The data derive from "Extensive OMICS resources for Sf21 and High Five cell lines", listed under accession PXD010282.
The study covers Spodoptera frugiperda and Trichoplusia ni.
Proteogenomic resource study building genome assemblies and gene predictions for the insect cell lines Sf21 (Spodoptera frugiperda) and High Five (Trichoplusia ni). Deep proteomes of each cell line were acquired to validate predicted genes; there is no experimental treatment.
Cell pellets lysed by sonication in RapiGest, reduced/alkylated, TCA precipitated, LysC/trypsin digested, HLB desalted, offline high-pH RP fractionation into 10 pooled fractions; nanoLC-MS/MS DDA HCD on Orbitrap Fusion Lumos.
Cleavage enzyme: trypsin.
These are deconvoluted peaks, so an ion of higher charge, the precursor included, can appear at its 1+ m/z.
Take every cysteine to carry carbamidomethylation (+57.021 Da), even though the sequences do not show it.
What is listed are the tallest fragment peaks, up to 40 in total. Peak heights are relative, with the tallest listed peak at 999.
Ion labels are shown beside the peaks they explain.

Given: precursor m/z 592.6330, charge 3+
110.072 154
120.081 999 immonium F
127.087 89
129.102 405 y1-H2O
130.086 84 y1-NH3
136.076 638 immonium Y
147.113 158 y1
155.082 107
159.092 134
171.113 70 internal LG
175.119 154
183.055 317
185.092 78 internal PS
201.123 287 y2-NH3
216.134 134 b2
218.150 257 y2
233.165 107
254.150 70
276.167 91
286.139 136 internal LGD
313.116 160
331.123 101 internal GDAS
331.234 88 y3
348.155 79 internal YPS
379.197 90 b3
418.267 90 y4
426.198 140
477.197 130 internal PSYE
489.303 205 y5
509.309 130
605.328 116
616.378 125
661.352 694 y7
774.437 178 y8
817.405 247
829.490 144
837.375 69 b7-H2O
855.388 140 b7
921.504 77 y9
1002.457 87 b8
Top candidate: SKYPSYEFLGDASIAK - confident
Chemical formula: C82H122N18O26; Calculated mass: 1774.8778 Da; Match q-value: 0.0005; Measured neutral mass: 1774.877 Da; Order taken from the database: S1-K2, P4-E7, G10-D11